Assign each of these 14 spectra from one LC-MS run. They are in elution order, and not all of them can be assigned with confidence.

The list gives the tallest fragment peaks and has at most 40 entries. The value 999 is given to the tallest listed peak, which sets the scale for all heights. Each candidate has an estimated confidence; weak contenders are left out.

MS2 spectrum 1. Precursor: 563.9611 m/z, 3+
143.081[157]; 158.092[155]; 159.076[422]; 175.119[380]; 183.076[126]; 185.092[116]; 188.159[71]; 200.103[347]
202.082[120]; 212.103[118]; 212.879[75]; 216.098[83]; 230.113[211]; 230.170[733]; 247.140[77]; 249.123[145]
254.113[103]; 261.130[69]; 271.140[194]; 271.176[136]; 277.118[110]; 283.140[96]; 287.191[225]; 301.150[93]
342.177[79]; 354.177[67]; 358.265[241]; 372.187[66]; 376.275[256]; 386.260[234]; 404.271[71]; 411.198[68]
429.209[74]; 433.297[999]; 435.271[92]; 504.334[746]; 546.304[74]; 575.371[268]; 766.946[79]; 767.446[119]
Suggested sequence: SAAQAAAQTNSNAAGK[+229.1629] (90%)
Precursor neutral mass: 1688.861 Da
Stretches of unproven order: S1-A2, Q4-A5, A6-N12
Fragment ions: int. AA (143.08) | b2 (159.08) | int. AQ (200.10) | int. NS (202.08) | b3-H2O (212.10) | int. TN (216.10) | b3 (230.11) | cleaved tag (230.17) | int. AAQ (271.14) | int. AQT-H2O (283.14) | int. AQT (301.15) | int. AAQA (342.18) | y1-H2O (358.27) | int. AAQT (372.19) | y1 (376.28) | b5-H2O (411.20) | b5 (429.21) | y2 (433.30) | y3 (504.33) | y4 (575.37)

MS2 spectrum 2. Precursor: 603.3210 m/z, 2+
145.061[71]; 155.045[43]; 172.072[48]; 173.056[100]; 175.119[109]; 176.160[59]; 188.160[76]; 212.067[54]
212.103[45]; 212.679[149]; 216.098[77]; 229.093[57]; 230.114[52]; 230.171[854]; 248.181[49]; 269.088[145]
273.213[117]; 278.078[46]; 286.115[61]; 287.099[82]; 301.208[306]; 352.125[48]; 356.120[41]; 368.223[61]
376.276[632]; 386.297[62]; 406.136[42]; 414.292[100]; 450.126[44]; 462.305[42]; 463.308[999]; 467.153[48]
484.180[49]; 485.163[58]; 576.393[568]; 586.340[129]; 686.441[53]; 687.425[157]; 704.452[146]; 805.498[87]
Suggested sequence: DGNNTQLSK[+229.1629] (99%)
Precursor neutral mass: 1204.627 Da
Stretches of unproven order: D1-G2
Fragment ions: a2 (145.06) | b2-H2O (155.05) | int. GN (172.07) | b2 (173.06) | int. TQ-H2O (212.10) | int. NT (216.10) | int. NN (229.09) | int. TQ (230.11) | cleaved tag (230.17) | b3-H2O (269.09) | int. GNN (286.12) | b3 (287.10) | y1 (376.28) | y2 (463.31) | b5-H2O (484.18) | b5-NH3 (485.16) | y3 (576.39) | y4-H2O (686.44) | y4-NH3 (687.43) | y4 (704.45) | y5 (805.50)

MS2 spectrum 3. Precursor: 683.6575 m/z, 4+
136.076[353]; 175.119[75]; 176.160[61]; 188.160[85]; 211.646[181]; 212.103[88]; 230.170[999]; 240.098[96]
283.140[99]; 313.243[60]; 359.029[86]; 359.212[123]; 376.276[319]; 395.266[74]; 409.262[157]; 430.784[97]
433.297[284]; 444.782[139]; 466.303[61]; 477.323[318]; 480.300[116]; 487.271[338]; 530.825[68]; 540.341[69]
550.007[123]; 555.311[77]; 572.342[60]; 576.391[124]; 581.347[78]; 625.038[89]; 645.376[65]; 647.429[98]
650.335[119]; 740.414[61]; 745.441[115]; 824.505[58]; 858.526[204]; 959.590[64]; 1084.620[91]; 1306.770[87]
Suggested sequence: [+229.1629]-K[+229.1629]TEAATTAGK[+229.1629]PEPNAVTK[+229.1629] selected as M+1 (85%)
Precursor neutral mass: 2730.601 Da (M+1 peak)
Stretches of unproven order: K1-E3, A8-G9, P11-E12, P13-N14
Fragment ions: cleaved tag (230.17) | int. PNA (283.14) | y1 (376.28) | b3++ (409.26) | b4++ (444.78) | y2 (477.32) | b5++ (480.30) | b6++ (530.83) | b7-H2O++ (572.34) | y3 (576.39) | b7++ (581.35) | b12+++ (625.04) | b9++ (645.38) | y4 (647.43) | y6 (858.53) | b5 (959.59) | y8 (1084.62)

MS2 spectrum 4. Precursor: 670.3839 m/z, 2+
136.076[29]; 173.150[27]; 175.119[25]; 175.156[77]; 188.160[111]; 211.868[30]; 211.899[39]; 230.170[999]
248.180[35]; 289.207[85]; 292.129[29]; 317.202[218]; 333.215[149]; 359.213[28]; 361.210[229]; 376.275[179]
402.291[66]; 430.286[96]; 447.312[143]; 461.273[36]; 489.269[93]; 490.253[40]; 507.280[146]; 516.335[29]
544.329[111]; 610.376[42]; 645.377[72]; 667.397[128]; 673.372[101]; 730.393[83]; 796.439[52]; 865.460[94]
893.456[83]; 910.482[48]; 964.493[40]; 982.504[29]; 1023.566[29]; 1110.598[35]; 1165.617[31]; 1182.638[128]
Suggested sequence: [+229.1629]-SLNEGYAK[+229.1629] (99%)
Precursor neutral mass: 1338.753 Da
Stretches of unproven order: none
Fragment ions: imm(Y) (136.08) | cleaved tag (230.17) | a1 (289.21) | int. GYA (292.13) | b1 (317.20) | y1 (376.28) | a2 (402.29) | b2 (430.29) | y2 (447.31) | a3 (516.34) | b3 (544.33) | y3 (610.38) | a4 (645.38) | y4 (667.40) | b4 (673.37) | b5 (730.39) | y5 (796.44) | a6 (865.46) | b6 (893.46) | y6 (910.48) | b7 (964.49) | y7 (1023.57)

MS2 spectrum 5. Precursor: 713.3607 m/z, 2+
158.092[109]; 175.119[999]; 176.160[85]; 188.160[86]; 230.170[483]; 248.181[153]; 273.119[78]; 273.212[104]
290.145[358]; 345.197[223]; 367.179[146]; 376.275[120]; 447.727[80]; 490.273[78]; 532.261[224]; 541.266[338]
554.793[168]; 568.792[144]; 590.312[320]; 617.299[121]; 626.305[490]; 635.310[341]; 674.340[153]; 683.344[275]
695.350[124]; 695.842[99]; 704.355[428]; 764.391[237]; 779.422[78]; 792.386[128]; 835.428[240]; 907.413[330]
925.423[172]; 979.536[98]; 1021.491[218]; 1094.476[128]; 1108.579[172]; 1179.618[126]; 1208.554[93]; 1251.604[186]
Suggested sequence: [+229.1629]-DGVANVSIEDR with a sodium ion in place of a proton (+21.982 Da) (unlocalised) (40%)
Precursor neutral mass: 1424.707 Da
Fragment ions: y1-NH3 (158.09) | y1 (175.12) | cleaved tag (230.17) | y2-NH3 (273.12) | y2 (290.15) | b1 (345.20) | y10-H2O++ (532.26) | y10++ (541.27) | prec-H2O++ (704.36) | b10 (1251.60)

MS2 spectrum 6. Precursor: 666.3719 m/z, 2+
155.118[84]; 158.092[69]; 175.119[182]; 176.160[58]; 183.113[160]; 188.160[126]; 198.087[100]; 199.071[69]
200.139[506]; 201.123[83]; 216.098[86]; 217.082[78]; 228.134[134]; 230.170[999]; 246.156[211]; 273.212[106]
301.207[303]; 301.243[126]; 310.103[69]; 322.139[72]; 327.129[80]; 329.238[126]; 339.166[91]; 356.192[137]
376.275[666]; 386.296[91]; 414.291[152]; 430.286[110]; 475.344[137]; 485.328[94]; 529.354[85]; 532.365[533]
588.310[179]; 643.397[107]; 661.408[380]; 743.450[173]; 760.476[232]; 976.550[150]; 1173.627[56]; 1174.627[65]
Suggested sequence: NLQSEVEGVK[+229.1629] (99%)
Precursor neutral mass: 1330.729 Da
Stretches of unproven order: N1-L2, S4-E5
Fragment ions: int. QS-H2O (198.09) | int. SE-H2O (199.07) | a2 (200.14) | int. QS (216.10) | int. SE (217.08) | b2 (228.13) | cleaved tag (230.17) | b3-NH3 (339.17) | b3 (356.19) | y1 (376.28) | y2 (475.34) | y3 (532.37) | y4-H2O (643.40) | y4 (661.41) | y5-NH3 (743.45) | y5 (760.48) | y7 (976.55)

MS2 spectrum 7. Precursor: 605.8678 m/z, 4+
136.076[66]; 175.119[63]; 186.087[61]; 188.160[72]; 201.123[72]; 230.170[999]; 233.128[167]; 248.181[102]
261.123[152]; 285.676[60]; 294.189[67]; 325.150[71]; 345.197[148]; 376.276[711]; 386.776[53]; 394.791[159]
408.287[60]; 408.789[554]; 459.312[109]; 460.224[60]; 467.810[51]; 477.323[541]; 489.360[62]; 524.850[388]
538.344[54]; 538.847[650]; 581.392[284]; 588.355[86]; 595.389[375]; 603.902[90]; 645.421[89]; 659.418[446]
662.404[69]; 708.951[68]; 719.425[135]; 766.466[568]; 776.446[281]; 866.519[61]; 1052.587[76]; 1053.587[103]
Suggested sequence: [+229.1629]-KTK[+229.1629]PYIQVDIGGGQTK[+229.1629] (90%); alternatively K[+229.1629]TK[+229.1629]PYIQVDIGGGQTK[+229.1629] (5%)
Precursor neutral mass: 2419.442 Da
Stretches of unproven order: K1-T2, P4-Y5, G13-Q14
Fragment ions under the best match: imm(Y) (136.08) | int. GQ (186.09) | cleaved tag (230.17) | int. PY-CO (233.13) | int. PY (261.12) | y3-H2O++ (294.19) | y1 (376.28) | b3++ (408.79) | b2 (459.31) | y2 (477.32) | b5++ (538.85) | y3-NH3 (588.36) | b6++ (595.39) | b7++ (659.42) | y4 (662.40) | b8++ (708.95) | y5 (719.43) | b9++ (766.47) | y6 (776.45)

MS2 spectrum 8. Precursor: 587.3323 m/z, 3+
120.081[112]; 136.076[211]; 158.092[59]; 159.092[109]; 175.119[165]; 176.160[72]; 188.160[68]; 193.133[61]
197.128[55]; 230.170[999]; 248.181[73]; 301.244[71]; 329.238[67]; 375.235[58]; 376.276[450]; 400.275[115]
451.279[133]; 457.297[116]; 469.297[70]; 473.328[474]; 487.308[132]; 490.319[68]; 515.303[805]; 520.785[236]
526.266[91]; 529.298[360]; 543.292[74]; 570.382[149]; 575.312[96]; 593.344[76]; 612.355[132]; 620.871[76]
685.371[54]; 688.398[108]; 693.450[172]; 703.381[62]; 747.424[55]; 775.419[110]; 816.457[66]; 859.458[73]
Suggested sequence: EK[+229.1629]ESLQQLAEVTR (99%)
Precursor neutral mass: 1758.975 Da
Stretches of unproven order: E1-K2, E3-S4, L5-Q7, A9-E10, V11-T12
Fragment ions: y1-NH3 (158.09) | y1 (175.12) | cleaved tag (230.17) | y3 (375.24) | b2-H2O (469.30) | b2 (487.31) | y9-NH3++ (520.79) | y9++ (529.30) | y5 (575.31) | b4-H2O (685.37) | y6 (688.40) | b4 (703.38)

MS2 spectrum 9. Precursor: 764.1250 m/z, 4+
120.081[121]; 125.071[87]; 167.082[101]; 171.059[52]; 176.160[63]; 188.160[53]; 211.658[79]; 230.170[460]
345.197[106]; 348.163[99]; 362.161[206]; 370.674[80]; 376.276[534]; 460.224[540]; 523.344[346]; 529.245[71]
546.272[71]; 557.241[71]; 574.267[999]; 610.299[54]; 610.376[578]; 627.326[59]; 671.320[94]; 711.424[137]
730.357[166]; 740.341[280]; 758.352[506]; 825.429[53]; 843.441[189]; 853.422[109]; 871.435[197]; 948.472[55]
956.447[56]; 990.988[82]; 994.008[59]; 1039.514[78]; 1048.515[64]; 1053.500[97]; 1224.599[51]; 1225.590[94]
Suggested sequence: unassigned
Precursor neutral mass: 3052.471 Da

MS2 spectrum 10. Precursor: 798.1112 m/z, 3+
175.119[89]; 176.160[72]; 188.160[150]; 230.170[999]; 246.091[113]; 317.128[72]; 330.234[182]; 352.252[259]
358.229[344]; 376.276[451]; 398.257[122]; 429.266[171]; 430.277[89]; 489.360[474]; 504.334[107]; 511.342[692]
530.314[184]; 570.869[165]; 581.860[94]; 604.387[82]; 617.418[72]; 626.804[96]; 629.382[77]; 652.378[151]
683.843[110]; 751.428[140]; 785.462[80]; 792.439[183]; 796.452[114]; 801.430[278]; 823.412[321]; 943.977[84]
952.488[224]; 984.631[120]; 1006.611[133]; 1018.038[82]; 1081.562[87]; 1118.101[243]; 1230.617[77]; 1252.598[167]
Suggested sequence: [+229.1629]-QATVGDVNTDRPGLLDLK[+229.1629] plus a sodium ion in place of a proton (+21.982 Da), site not determined (90%)
Precursor neutral mass: 2391.312 Da
Fragment ions: cleaved tag (230.17) | a1 (330.23) | b1 (358.23) | y1 (376.28) | b2 (429.27) | y2 (489.36) | b3 (530.31) | y8++ (570.87) | y3 (604.39) | b4 (629.38) | prec-NH3+++ (792.44) | y12++ (796.45) | b6 (801.43) | b16-NH3++ (943.98) | b16++ (952.49) | y7 (984.63) | b10 (1252.60)

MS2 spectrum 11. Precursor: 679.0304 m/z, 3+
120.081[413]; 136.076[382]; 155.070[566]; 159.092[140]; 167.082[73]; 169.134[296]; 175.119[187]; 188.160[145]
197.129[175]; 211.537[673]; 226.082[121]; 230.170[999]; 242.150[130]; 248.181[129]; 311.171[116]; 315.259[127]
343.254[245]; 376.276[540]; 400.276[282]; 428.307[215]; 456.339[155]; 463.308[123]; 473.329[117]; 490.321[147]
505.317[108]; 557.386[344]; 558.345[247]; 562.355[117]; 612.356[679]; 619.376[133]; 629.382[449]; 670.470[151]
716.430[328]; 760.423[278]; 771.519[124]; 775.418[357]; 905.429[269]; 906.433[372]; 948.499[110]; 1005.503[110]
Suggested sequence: [+229.1629]-TNLAMM[+15.9949]N[+0.9840]PSLPGWK[+229.1629] (85%)
Precursor neutral mass: 2034.069 Da
Stretches of unproven order: T1-L3, M6-L10
Fragment ions: imm(W) (159.09) | cleaved tag (230.17) | y1 (376.28) | b3 (558.35) | y2 (562.36) | b4-NH3 (612.36) | y3 (619.38) | b4 (629.38) | y4 (716.43) | b5 (760.42)

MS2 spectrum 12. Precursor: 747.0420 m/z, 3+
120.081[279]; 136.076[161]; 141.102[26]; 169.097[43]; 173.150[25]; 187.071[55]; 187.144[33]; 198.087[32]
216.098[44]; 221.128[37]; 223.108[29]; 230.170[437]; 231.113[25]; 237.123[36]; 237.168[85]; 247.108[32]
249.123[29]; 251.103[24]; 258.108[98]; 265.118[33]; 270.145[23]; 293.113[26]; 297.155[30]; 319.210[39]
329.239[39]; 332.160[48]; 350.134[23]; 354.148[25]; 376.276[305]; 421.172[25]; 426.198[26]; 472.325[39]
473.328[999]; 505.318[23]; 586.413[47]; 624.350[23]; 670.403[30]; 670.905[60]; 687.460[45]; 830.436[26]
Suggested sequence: AGEYSVTYDGFNTFTIPK[+229.1629] (90%)
Precursor neutral mass: 2238.104 Da
Stretches of unproven order: A1-E3, S5-F14
Fragment ions: imm(F) (120.08) | imm(Y) (136.08) | int. GE (187.07) | int. NT-H2O (198.09) | int. NT (216.10) | int. TF-CO (221.13) | int. YS-CO (223.11) | cleaved tag (230.17) | int. TF-H2O (231.11) | int. TY-CO (237.12) | y2++ (237.17) | int. TY-H2O (247.11) | int. TF (249.12) | int. YS (251.10) | b3 (258.11) | int. TY (265.12) | int. EY (293.11) | int. GEY (350.13) | y1 (376.28) | b4 (421.17) | y2 (473.33) | y3 (586.41) | y4 (687.46)

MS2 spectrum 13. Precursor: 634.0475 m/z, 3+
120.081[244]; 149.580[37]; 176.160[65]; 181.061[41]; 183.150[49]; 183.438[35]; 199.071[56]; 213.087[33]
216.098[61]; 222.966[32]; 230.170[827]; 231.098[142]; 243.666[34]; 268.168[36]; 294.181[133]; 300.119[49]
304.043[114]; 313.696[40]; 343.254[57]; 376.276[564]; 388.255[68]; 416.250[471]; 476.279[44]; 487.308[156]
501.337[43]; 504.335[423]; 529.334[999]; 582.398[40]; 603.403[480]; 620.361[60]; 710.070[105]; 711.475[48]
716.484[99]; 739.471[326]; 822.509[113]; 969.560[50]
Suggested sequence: [+229.1629]-WLPLTESQIVQK[+229.1629] (99%)
Precursor neutral mass: 1899.121 Da
Stretches of unproven order: P3-L4, T5-E6, S7-Q8
Fragment ions: int. TE-H2O (213.09) | int. SQ (216.10) | cleaved tag (230.17) | int. TE (231.10) | y1 (376.28) | a1 (388.26) | b1 (416.25) | y2-NH3 (487.31) | a2 (501.34) | y2 (504.34) | b2 (529.33) | y3 (603.40) | a4 (711.48) | y4 (716.48) | b4 (739.47) | b5-H2O (822.51) | b6 (969.56)

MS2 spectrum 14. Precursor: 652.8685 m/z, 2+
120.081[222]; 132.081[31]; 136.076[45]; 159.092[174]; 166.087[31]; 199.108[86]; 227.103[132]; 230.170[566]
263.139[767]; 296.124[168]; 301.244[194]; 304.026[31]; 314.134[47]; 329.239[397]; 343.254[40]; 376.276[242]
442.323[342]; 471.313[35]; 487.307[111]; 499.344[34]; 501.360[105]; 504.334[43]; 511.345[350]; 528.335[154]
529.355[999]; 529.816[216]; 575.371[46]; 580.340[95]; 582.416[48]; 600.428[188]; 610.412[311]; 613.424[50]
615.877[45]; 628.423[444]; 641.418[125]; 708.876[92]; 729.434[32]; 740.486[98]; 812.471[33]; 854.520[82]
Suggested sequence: [+229.1629]-VLSVPESTPF (99%)
Precursor neutral mass: 1303.722 Da
Stretches of unproven order: P5-E6, S7-T8
Fragment ions: imm(F) (120.08) | y1 (166.09) | int. TP (199.11) | int. PE (227.10) | cleaved tag (230.17) | y2 (263.14) | int. PES-H2O (296.12) | a1 (301.24) | int. PES (314.13) | b1 (329.24) | b2 (442.32) | a3 (501.36) | b3-H2O (511.35) | b3 (529.36) | a4 (600.43) | b4-H2O (610.41) | b4 (628.42) | b6 (854.52)

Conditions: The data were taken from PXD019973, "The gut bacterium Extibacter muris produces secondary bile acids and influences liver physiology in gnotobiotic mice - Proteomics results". Material from Mus musculus was analysed. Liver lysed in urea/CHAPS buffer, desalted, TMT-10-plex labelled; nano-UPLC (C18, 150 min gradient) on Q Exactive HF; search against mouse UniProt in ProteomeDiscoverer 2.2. The proteins underwent trypsin digestion. Source instrument: Q Exactive HF.